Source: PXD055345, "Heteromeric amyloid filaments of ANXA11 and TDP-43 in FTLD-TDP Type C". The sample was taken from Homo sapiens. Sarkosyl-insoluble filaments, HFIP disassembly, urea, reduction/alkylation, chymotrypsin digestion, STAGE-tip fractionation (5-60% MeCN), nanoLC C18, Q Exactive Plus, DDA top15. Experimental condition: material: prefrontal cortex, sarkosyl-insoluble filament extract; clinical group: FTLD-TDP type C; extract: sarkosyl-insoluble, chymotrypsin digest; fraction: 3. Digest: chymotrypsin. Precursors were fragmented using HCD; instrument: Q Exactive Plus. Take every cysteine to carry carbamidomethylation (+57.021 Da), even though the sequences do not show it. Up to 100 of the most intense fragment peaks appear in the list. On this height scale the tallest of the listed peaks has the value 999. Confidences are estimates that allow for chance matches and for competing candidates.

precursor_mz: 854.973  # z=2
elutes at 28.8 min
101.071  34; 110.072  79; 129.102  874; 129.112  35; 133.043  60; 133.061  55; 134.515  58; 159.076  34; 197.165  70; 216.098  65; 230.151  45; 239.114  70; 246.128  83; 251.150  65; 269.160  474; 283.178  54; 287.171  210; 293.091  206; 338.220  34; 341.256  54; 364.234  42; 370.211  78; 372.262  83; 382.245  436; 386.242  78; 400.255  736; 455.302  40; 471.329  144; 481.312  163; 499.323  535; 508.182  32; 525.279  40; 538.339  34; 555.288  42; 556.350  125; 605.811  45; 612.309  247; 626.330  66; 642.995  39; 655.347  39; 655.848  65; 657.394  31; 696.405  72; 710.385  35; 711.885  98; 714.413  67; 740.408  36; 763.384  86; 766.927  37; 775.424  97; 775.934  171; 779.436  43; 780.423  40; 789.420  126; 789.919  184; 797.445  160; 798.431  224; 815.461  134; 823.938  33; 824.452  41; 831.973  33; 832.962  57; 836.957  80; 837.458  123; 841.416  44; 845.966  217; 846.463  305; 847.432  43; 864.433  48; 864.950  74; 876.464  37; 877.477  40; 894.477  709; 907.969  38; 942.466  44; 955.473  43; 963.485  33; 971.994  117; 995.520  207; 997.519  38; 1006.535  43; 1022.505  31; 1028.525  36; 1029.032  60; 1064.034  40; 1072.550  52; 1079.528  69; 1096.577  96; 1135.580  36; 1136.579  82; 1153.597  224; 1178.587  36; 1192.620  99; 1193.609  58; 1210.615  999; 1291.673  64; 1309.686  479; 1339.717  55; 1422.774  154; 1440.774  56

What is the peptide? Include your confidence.
GTKLVGGTTPGKGGQTHL
Conf.: secure, 99%
Other contenders: none in contention

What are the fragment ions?
- immonium Q, 101.071
- immonium H, 110.072
- b2, 159.076
- int. GGT, 216.098
- int. TK, 230.151
- int. TH, 239.114
- y2-H2O, 251.150
- y2, 269.160
- int. PGK, 283.178
- b3, 287.171
- int. KLV, 341.256
- y3, 370.211
- a4, 372.262
- b4-H2O, 382.245
- b4, 400.255
- a5, 471.329
- b5-H2O, 481.312
- b5, 499.323
- int. PGKGGQ, 525.279
- b6-H2O, 538.339
- y5, 555.288
- b6, 556.350
- y13(2+), 605.811
- y6, 612.309
- y14(2+), 655.347
- b8-H2O, 696.405
- y15(2+), 711.885
- b8, 714.413
- y7, 740.408
- y16-H2O(2+), 766.927
- y16(2+), 775.934
- b17-H2O(2+), 780.423
- b17(2+), 789.420
- b17(2+) iso1, 789.919
- b9-H2O, 797.445
- b9-NH3, 798.431
- b9, 815.461
- parent-H2O(2+), 845.966
- parent-NH3(2+), 846.463
- y9-H2O, 876.464
- y9, 894.477
- y10, 995.520
- y11, 1096.577
- y12-H2O, 1135.580
- y12-NH3, 1136.579
- y12, 1153.597
- y13, 1210.615
- y14-H2O, 1291.673
- y14, 1309.686
- b15, 1339.717
- y15, 1422.774
- b16, 1440.774

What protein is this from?
Succinate--CoA ligase [ADP/GDP-forming] subunit alpha, mitochondrial (SUCLG1, P53597), residues 79 to 96.